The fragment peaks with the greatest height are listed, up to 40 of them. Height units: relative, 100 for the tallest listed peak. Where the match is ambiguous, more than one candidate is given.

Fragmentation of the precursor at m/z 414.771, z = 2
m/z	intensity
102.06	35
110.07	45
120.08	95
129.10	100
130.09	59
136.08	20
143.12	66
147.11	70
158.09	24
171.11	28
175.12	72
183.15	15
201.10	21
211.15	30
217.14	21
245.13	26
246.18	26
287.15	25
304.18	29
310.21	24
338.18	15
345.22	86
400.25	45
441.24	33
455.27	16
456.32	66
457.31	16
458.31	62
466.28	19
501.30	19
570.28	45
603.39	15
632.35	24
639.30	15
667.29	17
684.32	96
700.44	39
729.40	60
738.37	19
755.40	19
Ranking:
#1 KPFPLVK, high, 90%
Modified residues: none | Calculated monoisotopic mass: 827.5269 Da | Intensity explained: 33% | Precursor neutral mass: 827.527 Da
Matched peaks: {"immonium F": 120.08, "y1-H2O": 129.10, "y1-NH3": 130.09, "y1": 147.11, "y2": 246.18, "internal PLV": 310.21, "internal PFPL": 455.27, "y4": 456.32, "y5": 603.39, "y6": 700.44}

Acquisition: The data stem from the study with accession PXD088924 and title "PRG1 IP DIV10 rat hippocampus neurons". The specimen is from Rattus norvegicus. The sample: material: primary hippocampal neurons, immunoprecipitate; time: 10 days in vitro. Enzyme used for proteolysis: trypsin. MS used: Q Exactive HF-X. Fragments with a clear isotope pattern were recalculated as singly charged ions.